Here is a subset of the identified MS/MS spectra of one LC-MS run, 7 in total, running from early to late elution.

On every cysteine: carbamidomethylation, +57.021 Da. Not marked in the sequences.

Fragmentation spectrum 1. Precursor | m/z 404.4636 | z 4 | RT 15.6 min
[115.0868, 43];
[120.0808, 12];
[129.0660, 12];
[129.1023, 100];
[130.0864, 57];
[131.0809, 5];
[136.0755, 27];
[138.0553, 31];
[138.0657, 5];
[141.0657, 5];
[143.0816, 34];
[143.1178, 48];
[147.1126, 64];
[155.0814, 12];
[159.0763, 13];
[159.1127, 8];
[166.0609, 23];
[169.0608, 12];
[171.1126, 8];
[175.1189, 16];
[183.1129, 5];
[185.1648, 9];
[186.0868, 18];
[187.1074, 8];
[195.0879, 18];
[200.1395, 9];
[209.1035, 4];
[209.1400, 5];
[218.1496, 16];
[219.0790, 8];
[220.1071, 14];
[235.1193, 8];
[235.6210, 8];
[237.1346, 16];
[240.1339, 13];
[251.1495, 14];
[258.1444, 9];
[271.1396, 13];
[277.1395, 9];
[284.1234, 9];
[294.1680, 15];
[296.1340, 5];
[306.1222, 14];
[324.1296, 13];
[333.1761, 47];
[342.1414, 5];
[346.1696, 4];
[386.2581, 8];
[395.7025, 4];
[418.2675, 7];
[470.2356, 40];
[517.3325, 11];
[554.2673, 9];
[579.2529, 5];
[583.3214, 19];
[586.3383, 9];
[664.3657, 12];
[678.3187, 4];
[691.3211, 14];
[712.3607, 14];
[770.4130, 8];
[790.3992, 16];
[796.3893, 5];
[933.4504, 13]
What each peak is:
129.1023 y1-H2O
130.0864 y1-NH3
147.1126 y1
209.1400 a2
235.6210 y4^2
237.1346 b2
258.1444 y2-H2O
284.1234 int. PEG
306.1222 int. HGE-H2O
324.1296 int. HGE
333.1761 y3
395.7025 b7^2
470.2356 y4
554.2673 y10-H2O^2
583.3214 y5
712.3607 y6
790.3992 b7
ID: VHRPEGNLEIHGEK, 99%
Precursor mass error: -1.3 ppm
Cleavages seen: 7 of 13
From protein: Probable pyridine nucleotide-disulfide oxidoreductase RclA (rclA, P77212)
Species: Escherichia coli
Residues the ladder does not order: V1-H2, R3-N7, G12-E13

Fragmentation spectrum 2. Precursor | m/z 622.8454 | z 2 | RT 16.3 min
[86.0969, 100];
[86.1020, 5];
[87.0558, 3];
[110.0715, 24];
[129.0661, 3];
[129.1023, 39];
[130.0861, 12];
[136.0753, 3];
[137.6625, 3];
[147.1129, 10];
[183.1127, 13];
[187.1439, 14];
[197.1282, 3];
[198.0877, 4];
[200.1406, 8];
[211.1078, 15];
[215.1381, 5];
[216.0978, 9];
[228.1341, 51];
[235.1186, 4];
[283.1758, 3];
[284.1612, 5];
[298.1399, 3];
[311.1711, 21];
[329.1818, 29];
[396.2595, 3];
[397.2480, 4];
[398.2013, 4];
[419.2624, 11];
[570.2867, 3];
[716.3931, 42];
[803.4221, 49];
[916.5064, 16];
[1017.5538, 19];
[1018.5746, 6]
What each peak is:
86.0969 Imm-L/I
87.0558 Imm-N
129.1023 y1-H2O
130.0861 y1-NH3
147.1129 y1
187.1439 int. TL-CO
197.1282 int. TL-H2O
198.0877 int. NT-H2O
200.1406 a2
211.1078 b2-NH3
215.1381 int. TL
216.0978 int. NT
228.1341 b2
298.1399 int. PAE
311.1711 b3-H2O
329.1818 b3
419.2624 y4
570.2867 int. PAEGSK
716.3931 y7
803.4221 y8
916.5064 y9
1017.5538 y10
ID: LNTLSPAEGSKK, 99%
Precursor mass error: -0.8 ppm
Cleavages seen: 6 of 11
From protein: Large ribosomal subunit protein uL15 (rplO, P66072)
Species: Escherichia coli
Residues the ladder does not order: L1-N2, P6-E8, G9-K11

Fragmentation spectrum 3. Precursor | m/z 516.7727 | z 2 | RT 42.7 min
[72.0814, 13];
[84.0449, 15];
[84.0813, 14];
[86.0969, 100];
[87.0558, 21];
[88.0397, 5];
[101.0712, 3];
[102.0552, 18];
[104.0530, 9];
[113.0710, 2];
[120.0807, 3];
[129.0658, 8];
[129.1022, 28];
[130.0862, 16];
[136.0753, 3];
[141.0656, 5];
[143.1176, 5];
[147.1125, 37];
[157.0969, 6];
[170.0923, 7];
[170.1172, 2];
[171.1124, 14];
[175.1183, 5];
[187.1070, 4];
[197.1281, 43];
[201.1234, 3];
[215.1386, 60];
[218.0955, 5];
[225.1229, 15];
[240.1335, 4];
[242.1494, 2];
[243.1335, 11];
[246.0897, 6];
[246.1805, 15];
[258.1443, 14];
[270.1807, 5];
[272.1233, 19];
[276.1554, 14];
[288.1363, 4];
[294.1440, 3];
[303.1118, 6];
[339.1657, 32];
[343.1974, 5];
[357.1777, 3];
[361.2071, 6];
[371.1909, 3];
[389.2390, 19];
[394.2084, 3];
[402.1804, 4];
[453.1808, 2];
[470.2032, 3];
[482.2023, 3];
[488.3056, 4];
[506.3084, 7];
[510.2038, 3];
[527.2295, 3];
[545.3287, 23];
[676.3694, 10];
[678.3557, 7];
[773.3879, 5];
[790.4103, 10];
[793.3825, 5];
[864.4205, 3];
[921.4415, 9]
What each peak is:
72.0814 Imm-V
84.0449 Imm-E-H2O
84.0813 Imm-K-NH3
86.0969 Imm-L/I
87.0558 Imm-N
102.0552 a1
104.0530 Imm-M
129.1022 y1-H2O
130.0862 y1-NH3
147.1125 y1
157.0969 int. GV
215.1386 a2
218.0955 int. NM-CO
225.1229 b2-H2O
243.1335 b2
246.0897 int. NM
258.1443 y2-H2O
270.1807 int. GVL
276.1554 y2
288.1363 int. MGV
303.1118 int. NMG
339.1657 b3-H2O
357.1777 b3
389.2390 y3
402.1804 int. NMGV
470.2032 b4-H2O
488.3056 y4
527.2295 b5-H2O
545.3287 y5
676.3694 y6
773.3879 y7-NH3
790.4103 y7
ID: ELNMGVLEK, 99%
Precursor mass error: -1.2 ppm
Cleavages seen: 7 of 8
From protein: Probable phosphoglycerate mutase GpmB (gpmB, P0A7A3)
Species: Escherichia coli
Residues the ladder does not order: E1-L2

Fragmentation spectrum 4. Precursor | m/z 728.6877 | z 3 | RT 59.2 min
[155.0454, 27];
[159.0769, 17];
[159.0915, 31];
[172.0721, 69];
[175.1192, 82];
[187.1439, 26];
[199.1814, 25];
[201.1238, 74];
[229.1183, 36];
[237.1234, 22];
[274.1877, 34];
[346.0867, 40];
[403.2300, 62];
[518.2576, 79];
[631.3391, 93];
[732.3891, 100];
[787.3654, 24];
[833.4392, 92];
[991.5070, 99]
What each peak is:
155.0454 b2-NH3
159.0769 int. GT
172.0721 b2
175.1192 y1
201.1238 int. LD-CO
229.1183 int. LD
274.1877 y2
403.2300 y3
518.2576 y4
631.3391 y5
732.3891 y6
833.4392 y7
991.5070 y9
ID: GNSGNTLDLGTYGTTTLDEVR, 90%
Precursor mass error: +3.2 ppm
Cleavages seen: 9 of 20
From protein: Basal-body rod modification protein FlgD (flgD, P75936)
Species: Escherichia coli
Residues the ladder does not order: G1-N2, S3-Y12, G13-T14

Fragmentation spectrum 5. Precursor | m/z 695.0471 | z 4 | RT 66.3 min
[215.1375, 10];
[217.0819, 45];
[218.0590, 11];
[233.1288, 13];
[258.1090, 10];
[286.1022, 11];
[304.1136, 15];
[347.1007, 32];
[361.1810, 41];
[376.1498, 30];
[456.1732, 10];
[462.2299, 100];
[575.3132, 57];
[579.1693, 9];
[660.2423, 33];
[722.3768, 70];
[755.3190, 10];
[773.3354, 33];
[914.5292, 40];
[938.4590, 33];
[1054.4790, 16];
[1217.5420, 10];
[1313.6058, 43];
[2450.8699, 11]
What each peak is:
215.1375 int. IT
217.0819 b2
258.1090 int. ADA
286.1022 int. TSD-H2O
304.1136 int. TSD
361.1810 y3
376.1498 int. DPY
456.1732 b5-H2O
462.2299 y4
575.3132 y5
660.2423 b7
722.3768 y6
755.3190 b8-H2O
773.3354 b8
938.4590 y8
1313.6058 y11
ID: TDADAADLITSDCDPYDSEFITGER, 90%
Precursor mass error: -2.3 ppm
Cleavages seen: 9 of 24
From protein: Isocitrate lyase (aceA, P0A9G6)
Species: Escherichia coli
Residues the ladder does not order: T1-D2, A3-D7, I9-D14, P15-D17, S18-E19, G23-R25

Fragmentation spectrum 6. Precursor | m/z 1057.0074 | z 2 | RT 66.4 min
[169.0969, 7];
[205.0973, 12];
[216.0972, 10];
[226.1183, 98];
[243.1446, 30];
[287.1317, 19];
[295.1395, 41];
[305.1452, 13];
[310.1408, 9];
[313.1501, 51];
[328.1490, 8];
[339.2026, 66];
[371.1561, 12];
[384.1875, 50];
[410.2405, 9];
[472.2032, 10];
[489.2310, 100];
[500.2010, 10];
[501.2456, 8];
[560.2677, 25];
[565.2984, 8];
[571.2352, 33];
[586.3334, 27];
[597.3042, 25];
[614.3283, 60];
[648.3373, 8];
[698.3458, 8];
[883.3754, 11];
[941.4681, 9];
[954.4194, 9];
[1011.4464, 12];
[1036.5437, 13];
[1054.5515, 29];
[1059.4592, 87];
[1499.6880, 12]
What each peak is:
169.0969 int. AP
205.0973 b2
216.0972 int. SQ
226.1183 int. PQ
287.1317 y3-H2O
295.1395 int. PSQ-H2O
305.1452 y3
310.1408 int. PET-H2O
313.1501 int. PSQ
328.1490 int. PET
339.2026 int. PQL
371.1561 int. PGTD
384.1875 int. APSQ
410.2405 int. APQL
472.2032 y5-NH3
489.2310 y5
500.2010 int. PGTDE
501.2456 b5
560.2677 y6
565.2984 int. PQLPE
571.2352 int. PGTDEA
586.3334 a6
597.3042 b6-NH3
614.3283 b6
941.4681 b9
1036.5437 b10-H2O
1054.5515 b10
1059.4592 y11
1499.6880 y15
ID: GFAPQLPETLPGTDEAPSQAS, 90%
Precursor mass error: -0.4 ppm
Cleavages seen: 8 of 20
From protein: Chromosome partition protein MukB (mukB, P22523)
Species: Escherichia coli
Residues the ladder does not order: G1-F2, A3-Q5, P7-T9, P11-E15, P17-S18, Q19-S21

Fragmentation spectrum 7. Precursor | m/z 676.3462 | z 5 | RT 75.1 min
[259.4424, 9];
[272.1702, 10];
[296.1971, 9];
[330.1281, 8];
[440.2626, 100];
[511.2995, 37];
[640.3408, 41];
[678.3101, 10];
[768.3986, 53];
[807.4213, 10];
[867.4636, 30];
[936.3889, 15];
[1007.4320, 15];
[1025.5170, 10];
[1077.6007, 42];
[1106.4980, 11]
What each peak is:
272.1702 y2
296.1971 int. PVV
330.1281 int. AEE
440.2626 y4
511.2995 y5
640.3408 y6
678.3101 b6
768.3986 y7
867.4636 y8
936.3889 b8
1007.4320 b9
1077.6007 y10
1106.4980 b10
ID: YEQSVAEEAVVAPVVEETVAAEPIVQEAPAPR, 90%
Precursor mass error: -2.7 ppm
Cleavages seen: 11 of 31
From protein: Ribonuclease E (rne, P21513)
Species: Escherichia coli
Residues the ladder does not order: Y1-A6, V11-E22, P23-I24, P29-A30, P31-R32

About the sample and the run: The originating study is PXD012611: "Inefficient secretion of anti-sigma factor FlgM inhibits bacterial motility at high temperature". Biological source: Escherichia coli. The study compares the proteome and transcriptome of Escherichia coli grown at 37°C and at febrile 42°C to explain why motility drops at high temperature. Proteomes were measured by data-independent acquisition, with a project-specific spectral library built from a pooled peptide sample split into high-pH fractions. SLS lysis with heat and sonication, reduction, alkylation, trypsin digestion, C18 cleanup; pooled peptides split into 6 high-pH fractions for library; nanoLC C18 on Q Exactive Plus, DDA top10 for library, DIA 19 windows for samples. Experimental condition: run type: fraction series; material: cells; pool: peptides of all growth temperatures (37°C and 42°C); extract: high pH reversed-phase peptide fraction. Proteolytic enzyme: trypsin.